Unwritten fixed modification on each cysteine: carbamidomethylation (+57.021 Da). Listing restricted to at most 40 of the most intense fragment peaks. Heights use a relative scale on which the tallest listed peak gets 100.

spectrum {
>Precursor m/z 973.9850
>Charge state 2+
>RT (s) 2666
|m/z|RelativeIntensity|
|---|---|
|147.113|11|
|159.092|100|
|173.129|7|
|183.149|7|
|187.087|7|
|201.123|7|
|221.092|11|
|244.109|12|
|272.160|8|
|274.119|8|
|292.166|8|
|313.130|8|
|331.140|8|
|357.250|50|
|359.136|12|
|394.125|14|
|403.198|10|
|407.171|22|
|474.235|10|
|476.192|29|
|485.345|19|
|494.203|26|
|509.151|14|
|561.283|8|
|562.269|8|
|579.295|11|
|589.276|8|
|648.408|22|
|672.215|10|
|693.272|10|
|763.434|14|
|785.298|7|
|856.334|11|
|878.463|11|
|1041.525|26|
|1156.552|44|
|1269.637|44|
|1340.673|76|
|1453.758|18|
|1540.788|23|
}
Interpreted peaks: y1 +K 147.113 | y3 +PL 357.250 | y4 +K 485.345 | y5 +Y 648.408 | y6 +D 763.434 | y7 +D 878.463 | y8 +Y 1041.525 | y9 +D 1156.552 | y10 +L 1269.637 | y11 +A 1340.673 | y12 +I 1453.758 | y13 +S 1540.788 | b2 +YG 221.092 | b3 +W 407.171 | b4 +S 494.203 | b4-H2O 476.192 | b5-H2O 589.276 | int. SI-CO 173.129 | int. SI 201.123 | int. GW 244.109 | int. SIA 272.160 | int. WS 274.119 | int. YK 292.166 | int. GWS-H2O 313.130 | int. GWS 331.140 | int. DYD 394.125 | int. DYDD 509.151 | immonium W 159.092
Rank 1: YGWSIALDYDDYKPLK (99%)
Modifications: none; Calculated mass: 1945.9462 Da; Mass error: +4.8 ppm; Intensity explained: 85%; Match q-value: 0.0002; Neutral mass: 1945.955 Da

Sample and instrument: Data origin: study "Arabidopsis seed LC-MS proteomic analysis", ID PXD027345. The sample was prepared from Arabidopsis thaliana. enzyme=trypsin. Mass spectrometer: Q Exactive HF. Fragmentation method: HCD.